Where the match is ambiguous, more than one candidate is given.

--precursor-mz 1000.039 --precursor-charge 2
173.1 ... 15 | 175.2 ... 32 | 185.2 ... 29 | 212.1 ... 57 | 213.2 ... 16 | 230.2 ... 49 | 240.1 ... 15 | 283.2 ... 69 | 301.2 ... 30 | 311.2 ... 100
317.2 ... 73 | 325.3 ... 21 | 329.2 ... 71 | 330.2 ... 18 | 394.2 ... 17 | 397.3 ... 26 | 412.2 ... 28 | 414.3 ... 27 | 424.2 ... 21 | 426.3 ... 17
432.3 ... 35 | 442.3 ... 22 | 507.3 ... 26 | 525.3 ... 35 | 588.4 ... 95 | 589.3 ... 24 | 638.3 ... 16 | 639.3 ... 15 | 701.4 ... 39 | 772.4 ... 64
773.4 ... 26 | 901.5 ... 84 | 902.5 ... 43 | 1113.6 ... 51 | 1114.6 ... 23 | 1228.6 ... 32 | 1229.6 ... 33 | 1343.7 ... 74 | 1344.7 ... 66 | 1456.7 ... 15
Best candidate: AGTVITLDDLVEAIGVDAAR
P(correct): 0.99
Modified residues: none
Molecular formula: C86H147N23O31
Taxon: Mycolicibacterium smegmatis
Annotation:
- 175.2: y1+ +R
- 317.2: y3+ +AA
- 432.3: y4+ +D
- 588.4: y6+ +GV
- 701.4: y7+ +I
- 772.4: y8+ +A
- 901.5: y9+ +E
- 1113.6: y11+ +LV
- 1228.6: y12+ +D
- 1343.7: y13+ +D
- 1456.7: y14+ +L
- 230.2: b3+ +AGT
- 329.2: b4+ +V
- 442.3: b5+ +I
- 212.1: b3-H2O+
- 311.2: b4-H2O+
- 424.2: b5-H2O+
- 525.3: b6-H2O+
- 638.3: b7-H2O+
- 301.2: a4+
- 414.3: a5+
- 589.3: y6+ isotope
- 773.4: y8+ isotope
- 902.5: y9+ isotope
- 1114.6: y11+ isotope
- 1344.7: y13+ isotope

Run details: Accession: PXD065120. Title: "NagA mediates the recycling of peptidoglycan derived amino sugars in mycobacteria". Source species: Mycolicibacterium smegmatis. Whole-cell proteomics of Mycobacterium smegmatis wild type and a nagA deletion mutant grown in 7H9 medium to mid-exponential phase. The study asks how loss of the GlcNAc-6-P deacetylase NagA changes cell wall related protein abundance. Conditions of this sample: material: whole cells; medium: Middlebrook 7H9; time: mid-exponential phase (OD600 0.8); genotype: nagA deletion mutant. Proteins were digested with trypsin. Mass spectrometer used: Orbitrap Fusion. The fragment scans are low resolution (about ±0.5 m/z).